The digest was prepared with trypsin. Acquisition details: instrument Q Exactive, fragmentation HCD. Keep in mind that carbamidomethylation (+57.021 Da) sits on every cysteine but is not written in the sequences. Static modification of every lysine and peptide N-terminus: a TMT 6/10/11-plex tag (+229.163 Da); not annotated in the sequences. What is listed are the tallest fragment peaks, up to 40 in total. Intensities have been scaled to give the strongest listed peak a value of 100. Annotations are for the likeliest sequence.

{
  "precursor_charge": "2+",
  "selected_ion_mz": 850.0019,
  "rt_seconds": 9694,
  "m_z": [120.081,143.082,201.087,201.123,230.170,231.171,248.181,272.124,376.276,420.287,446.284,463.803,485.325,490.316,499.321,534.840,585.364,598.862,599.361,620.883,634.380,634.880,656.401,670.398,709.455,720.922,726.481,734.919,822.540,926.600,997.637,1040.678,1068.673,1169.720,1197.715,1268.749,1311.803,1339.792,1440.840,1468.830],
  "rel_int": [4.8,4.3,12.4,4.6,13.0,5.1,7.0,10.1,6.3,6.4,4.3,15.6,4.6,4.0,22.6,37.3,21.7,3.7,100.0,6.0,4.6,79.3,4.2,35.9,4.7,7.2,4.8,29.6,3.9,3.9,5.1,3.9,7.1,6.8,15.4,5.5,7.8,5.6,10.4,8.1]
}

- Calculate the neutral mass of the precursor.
  The calculation (m/z − 1.00728) × 2 returns 1697.989 Da.

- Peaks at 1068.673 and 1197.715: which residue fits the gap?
  The separation is 129.042, consistent with glutamate (E) at residue mass 129.043.

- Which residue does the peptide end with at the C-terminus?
  Leucine or isoleucine, symbol L/I.

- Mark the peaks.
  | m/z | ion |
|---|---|
| 143.082 | internal AA |
| 201.087 | internal AE |
| 201.123 | internal LS |
| 230.170 | intact tag |
| 231.171 | y2 |
| 272.124 | internal AAE |
| 490.316 | b7-18^2+ |
| 499.321 | b7^2+ |
| 534.840 | b8^2+ |
| 599.361 | b9^2+ |
| 634.880 | b10^2+ |
| 670.398 | b11^2+ |
| 709.455 | b4-17 |
| 726.481 | b4 |
| 734.919 | b12^2+ |
| 822.540 | b5-17 |
| 926.600 | b6 |
| 997.637 | b7 |
| 1040.678 | a8 |
| 1068.673 | b8 |
| 1169.720 | a9 |
| 1197.715 | b9 |
| 1268.749 | b10 |
| 1311.803 | a11 |
| 1339.792 | b11 |
| 1440.840 | a12 |
| 1468.830 | b12 |

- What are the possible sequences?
  RQVLLSAAEAAEVI (firm)

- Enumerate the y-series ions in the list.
  y2.